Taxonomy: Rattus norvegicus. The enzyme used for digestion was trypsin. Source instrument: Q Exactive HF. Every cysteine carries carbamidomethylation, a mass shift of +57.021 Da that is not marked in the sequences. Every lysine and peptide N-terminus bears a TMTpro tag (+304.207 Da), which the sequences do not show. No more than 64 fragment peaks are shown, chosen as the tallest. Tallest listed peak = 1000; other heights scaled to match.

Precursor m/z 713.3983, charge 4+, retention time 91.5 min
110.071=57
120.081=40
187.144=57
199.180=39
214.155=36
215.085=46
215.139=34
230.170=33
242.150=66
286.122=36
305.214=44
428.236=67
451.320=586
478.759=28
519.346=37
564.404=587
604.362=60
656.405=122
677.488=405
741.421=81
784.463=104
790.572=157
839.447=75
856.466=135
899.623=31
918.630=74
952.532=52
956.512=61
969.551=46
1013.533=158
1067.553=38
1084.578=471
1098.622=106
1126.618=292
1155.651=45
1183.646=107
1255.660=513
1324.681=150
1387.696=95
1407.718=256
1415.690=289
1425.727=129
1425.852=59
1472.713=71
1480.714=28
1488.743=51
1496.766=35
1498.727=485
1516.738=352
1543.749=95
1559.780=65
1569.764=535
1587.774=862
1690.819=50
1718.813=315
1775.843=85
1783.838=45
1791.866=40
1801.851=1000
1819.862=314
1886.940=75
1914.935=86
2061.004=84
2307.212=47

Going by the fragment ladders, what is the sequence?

The neutral mass of the precursor (m/z 713.3983, 4+) is 2849.564 Da.

We read the y series from the C-terminus, starting from water plus a proton (19.018):
y1 451.320: +432.302 = K(+304.21)
y2 564.404: +113.084 = L/I
y3 677.488: +113.084 = L/I
y4 790.572: +113.084 = L/I
y5 918.630: +128.058 = Q
Taking the last y ion from MH+ leaves 1931.94 = a gap that this step does not resolve

From a start of one proton (1.007), the b ions read from the N-terminal end:
b2 519.346: +518.339 = a gap consistent with L/I + T, after taking off the terminal +304.21
b3 656.405: +137.059 = H
b4 784.463: +128.058 = Q
b6 956.512: +172.049 = a gap consistent with D + G
b7 1013.533: +57.021 = G
b8 1126.618: +113.085 = L/I
b9 1255.660: +129.042 = E
b10 1415.690: +160.030 = C(+57.02)
b11 1516.738: +101.048 = T
b12 1587.774: +71.036 = A
b13 1718.813: +131.039 = M
b14 1819.862: +101.049 = T
b16 2061.004: +241.142 = a gap consistent with L/I + Q

Between the cleavages of b 1819.862 and y 918.630, by the precursor mass: 113.09 = L/I

From these steps alone: (518.339 Da)HQ(172.049 Da)GLECTAMTLQLLLK. I and L are not distinguished.

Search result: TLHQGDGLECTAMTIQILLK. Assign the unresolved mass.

(tmtpro)-TL weighs 518.339, for the gap of 518.339.
GD weighs 172.048, for the gap of 172.049.
The peptide's calculated mass is 2849.564 Da.

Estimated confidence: firm, 99%
Annotated peaks:
110.071  H immonium
187.144  TI-CO internal
214.155  IQ-CO internal
215.139  TI internal
242.150  IQ internal
305.214  tag ion
451.320  y1
478.759  b6^2+
519.346  b2
564.404  y2
656.405  b3
677.488  y3
784.463  b4
790.572  y4
918.630  y5
956.512  b6
1013.533  b7
1098.622  a8
1126.618  b8
1255.660  b9
1387.696  a10
1415.690  b10
1488.743  a11
1498.727  b11-H2O
1516.738  b11
1559.780  a12
1569.764  b12-H2O
1587.774  b12
1690.819  a13
1718.813  b13
1791.866  a14
1801.851  b14-H2O
1819.862  b14
1914.935  b15-H2O
2061.004  b16